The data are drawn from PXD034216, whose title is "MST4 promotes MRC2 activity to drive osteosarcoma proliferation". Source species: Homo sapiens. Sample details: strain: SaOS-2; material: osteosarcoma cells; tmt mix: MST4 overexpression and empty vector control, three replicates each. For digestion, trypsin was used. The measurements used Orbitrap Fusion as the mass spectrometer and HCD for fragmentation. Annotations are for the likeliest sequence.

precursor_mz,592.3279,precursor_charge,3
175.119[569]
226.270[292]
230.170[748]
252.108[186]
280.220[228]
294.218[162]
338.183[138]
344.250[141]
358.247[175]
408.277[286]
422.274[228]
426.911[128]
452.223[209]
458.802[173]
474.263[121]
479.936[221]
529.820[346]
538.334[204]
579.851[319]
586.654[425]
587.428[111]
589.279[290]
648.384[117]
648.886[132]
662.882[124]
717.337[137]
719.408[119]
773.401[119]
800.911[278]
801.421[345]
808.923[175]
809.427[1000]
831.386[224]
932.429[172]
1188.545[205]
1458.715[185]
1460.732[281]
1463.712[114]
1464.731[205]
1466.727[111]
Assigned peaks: 175.119: y1, 230.170: intact tag, 294.218: b1++, 338.183: y2, 358.247: b2++, 422.274: b3++, 452.223: y3, 529.820: b5++, 586.654: precursor-NH3+++, 587.428: b1, 589.279: y4, 717.337: y5, 719.408: b8++, 831.386: y6, 932.429: y7, 1188.545: y9
Assignment: (tmt)-K(tmt)QQTNQHNYR (confidence 99%)
Theoretical neutral mass: 1773.9640 Da | Precursor mass error: -1.2 ppm | Explained intensity: 44% | Bond coverage: 9 of 9 | Protein match: PH-interacting protein (PHIP, Q8WWQ0) | Protein positions: 788-797 | Species: Homo sapiens | Measured neutral mass: 1773.962 Da | Order taken from the database: none